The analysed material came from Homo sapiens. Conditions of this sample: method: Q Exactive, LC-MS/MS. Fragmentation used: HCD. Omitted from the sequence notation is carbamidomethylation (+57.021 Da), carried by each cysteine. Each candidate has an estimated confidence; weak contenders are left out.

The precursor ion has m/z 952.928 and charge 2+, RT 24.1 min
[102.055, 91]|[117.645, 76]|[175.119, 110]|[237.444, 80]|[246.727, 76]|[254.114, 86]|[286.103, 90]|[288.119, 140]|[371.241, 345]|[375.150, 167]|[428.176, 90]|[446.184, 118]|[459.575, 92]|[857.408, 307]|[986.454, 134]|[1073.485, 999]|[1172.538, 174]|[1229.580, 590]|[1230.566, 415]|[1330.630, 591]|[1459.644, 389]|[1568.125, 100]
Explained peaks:
E immonium 102.055
y1 175.119
b3-H2O 286.103
internal-SEA 288.119
y3 371.241
b4 375.150
b5-H2O 428.176
b5 446.184
y7 857.408
y8 986.454
y9 1073.485
y10 1172.538
y11 1229.580
y12 1330.630
y13 1459.644
Top candidate: SSEAAETGVSENEENPVR
Reliability: 0.99
Other possibilities: none close
Chemical formula: C75H121N23O35
Explained intensity: 82%
Species: Homo sapiens